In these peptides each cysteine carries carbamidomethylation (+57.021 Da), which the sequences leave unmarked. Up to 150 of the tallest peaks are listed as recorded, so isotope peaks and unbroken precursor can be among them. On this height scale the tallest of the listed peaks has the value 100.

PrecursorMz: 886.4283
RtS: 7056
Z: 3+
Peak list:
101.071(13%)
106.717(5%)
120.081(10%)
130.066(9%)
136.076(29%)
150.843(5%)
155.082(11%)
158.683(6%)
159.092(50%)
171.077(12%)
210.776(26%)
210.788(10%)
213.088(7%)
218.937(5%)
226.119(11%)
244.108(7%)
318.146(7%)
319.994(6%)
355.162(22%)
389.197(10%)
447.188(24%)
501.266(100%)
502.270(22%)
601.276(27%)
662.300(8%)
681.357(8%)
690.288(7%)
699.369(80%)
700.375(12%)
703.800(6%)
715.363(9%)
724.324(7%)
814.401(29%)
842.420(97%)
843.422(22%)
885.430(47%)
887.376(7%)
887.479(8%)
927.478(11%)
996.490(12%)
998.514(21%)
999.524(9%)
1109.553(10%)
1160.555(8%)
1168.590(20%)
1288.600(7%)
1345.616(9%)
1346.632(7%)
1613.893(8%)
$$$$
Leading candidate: MTRPDLQPGYEGWQALDPTPQEK
Confidence: confident
Lower-ranked matches: none close
Modified residues: none; Formula: C117H177N31O38S; Precursor mass error: +1.5 ppm; Share of listed intensity explained: 75%; Source protein: Protein-glutamine gamma-glutamyltransferase 2 (TGM2, P21980); Protein positions: 342-364; Taxon: Homo sapiens; Measured neutral mass: 2656.263 Da; Specificity: one end was not made by the enzyme
Annotation: 501.266 is y4, 842.420 is b7, 699.369 is y6, 159.092 is Imm-W, 136.076 is Imm-Y, 814.401 is y7, 601.276 is b5, 447.188 is int. PGYE, 355.162 is int. PQE, 843.422 is b7 isotope, 502.270 is y4 isotope, 998.514 is y9, 101.071 is Imm-Q, 700.375 is y6 isotope, 996.490 is b9, 927.478 is y8, 155.082 is int. PG, 226.119 is int. QP, 1109.553 is y10-NH3, 389.197 is b3, 999.524 is y9 isotope, 1345.616 is b12, 681.357 is y6-H2O, 213.088 is int. PD, 690.288 is int. PGYEGW, 318.146 is int. PGY, 244.108 is int. GW, 1288.600 is b11

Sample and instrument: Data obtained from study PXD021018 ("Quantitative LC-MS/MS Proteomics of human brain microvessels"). Origin (species): Homo sapiens. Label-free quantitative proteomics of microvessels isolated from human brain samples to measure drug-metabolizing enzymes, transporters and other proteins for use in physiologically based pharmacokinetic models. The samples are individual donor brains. The proteins were cleaved with trypsin. For these measurements the instrument was Q Exactive HF and fragmentation was done by HCD.